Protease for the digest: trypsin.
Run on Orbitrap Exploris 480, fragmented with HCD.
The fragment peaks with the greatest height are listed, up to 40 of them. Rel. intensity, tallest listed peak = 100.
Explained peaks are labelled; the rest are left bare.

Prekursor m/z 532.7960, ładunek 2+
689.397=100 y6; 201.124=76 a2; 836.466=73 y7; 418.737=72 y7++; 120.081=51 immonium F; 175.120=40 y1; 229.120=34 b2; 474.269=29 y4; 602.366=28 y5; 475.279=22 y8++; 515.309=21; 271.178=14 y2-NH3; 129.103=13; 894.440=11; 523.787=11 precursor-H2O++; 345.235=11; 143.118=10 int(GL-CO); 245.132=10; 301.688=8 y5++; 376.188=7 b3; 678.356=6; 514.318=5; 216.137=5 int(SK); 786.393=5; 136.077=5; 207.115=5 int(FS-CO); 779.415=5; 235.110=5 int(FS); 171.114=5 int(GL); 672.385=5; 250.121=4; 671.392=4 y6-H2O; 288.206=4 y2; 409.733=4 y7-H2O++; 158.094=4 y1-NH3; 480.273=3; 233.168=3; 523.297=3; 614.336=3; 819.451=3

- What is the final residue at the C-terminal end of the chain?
  R = arginine.

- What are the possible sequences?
  DLFSKEGLR
Probability correct: 0.99
Other contenders: -